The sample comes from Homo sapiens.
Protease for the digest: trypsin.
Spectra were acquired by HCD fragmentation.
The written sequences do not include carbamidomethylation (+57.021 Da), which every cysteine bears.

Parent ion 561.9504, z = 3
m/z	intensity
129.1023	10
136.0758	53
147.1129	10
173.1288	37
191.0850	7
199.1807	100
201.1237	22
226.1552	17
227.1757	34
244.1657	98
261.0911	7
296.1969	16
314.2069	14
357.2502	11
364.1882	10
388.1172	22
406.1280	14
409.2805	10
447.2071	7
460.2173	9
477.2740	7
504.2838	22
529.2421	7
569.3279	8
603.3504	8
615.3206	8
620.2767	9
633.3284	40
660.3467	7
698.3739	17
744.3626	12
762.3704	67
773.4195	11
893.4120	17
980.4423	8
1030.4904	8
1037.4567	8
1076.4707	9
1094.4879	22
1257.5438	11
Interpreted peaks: y1 +K = 147.11; y2 +P = 244.17; y3 +I = 357.25; y4 +M[Oxidation] = 504.28; y5 +E = 633.33; y6 +E = 762.37; y7 +M = 893.41; y7^2+ = 447.21; y8 +S = 980.44; y9 +G = 1037.46; y10 +G = 1094.49; y11 +Y = 1257.54; b2 +LI = 227.18; b3 +S = 314.21; y1-H2O = 129.10; y2-H2O = 226.16; y5-CH4SO = 569.33; y5-H2O = 615.32; y6-CH4SO = 698.37; y6-H2O = 744.36; y10-CH4SO = 1030.49; y10-H2O = 1076.47; y11-H2O^2+ = 620.28; b3-H2O = 296.20; b4-H2O = 409.28; b8-H2O = 773.42; a2 = 199.18; IS-CO internal = 173.13; IS internal = 201.12; ME internal = 261.09; SLY internal = 364.19; EEM[Oxidation]-H2O internal = 388.12; EEM[Oxidation] internal = 406.13; ISLY internal = 477.27; Imm-Y = 136.08
Best candidate: LISLYGGSMEEM[Oxidation]IPK
ID confidence: confident, 99%
Not ruled out: none
Elemental formula: C74H122N16O24S2
Theoretical neutral mass: 1682.8259 Da
Explained intensity: 95%
Protein match: Ceramide kinase-like protein (CERKL, Q49MI3)
Protein's organism: Homo sapiens